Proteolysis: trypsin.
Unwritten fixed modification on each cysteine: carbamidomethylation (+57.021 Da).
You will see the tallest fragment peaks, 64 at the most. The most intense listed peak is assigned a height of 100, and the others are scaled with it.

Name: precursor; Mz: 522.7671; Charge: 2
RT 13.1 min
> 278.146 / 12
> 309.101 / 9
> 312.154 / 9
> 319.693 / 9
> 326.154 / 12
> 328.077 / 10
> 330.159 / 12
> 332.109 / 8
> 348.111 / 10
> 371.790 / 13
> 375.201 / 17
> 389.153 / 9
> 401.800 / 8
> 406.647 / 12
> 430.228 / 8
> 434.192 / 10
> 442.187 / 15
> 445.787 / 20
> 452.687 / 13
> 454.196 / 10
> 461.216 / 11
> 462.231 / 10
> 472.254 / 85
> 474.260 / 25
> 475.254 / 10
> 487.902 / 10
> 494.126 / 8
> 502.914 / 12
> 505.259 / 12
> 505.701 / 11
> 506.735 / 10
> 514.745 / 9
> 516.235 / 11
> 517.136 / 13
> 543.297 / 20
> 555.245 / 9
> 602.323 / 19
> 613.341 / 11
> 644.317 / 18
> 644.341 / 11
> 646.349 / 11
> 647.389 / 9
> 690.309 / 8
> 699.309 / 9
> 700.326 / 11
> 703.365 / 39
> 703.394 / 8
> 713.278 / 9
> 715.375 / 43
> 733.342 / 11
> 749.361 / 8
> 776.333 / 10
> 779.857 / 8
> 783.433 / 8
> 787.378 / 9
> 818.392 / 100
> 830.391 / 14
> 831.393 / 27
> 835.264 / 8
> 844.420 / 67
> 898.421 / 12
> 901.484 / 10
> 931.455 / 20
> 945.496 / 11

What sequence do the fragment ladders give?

The uncharged mass of the precursor at m/z 522.7671 (2+) is 1043.520 Da.

y series, read from the C-terminus, starting from water plus a proton (19.018):
y2 278.146: +259.128 = possibly K + M (order not shown)
y3 375.201: +97.055 = P
y4 472.254: +97.053 = P
y5 543.297: +71.043 = A
y6 644.341: +101.044 = T
y7 715.375: +71.034 = A
y8 844.420: +129.045 = E
y9 931.455: +87.035 = S
The whole peptide (MH+) lies 113.07 above the last y ion, matching L/I

b ladder from the N-terminus, baseline proton = 1.007:
b ion 330.159: +329.152 = residues not identified by this step
b ion 898.421: +568.262 = residues not identified by this step
From the final b ion to the whole peptide (MH+ minus water): 128.10 = K

Given the precursor mass, the b ion at 898.421 and the y ion at 278.146 break bonds that are 131.03 apart: M

Answer: the peptide is LSEATAPPMK, with calculated mass 1043.532 Da. Caveat: nothing in these steps tells L from I.

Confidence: 0.99
Peak identities: 278.15: y2; 312.15: b3-H2O; 326.15: int. PPM; 330.16: b3; 375.20: y3; 472.25: y4; 543.30: y5; 644.34: y6; 715.38: y7; 844.42: y8; 898.42: b9; 931.46: y9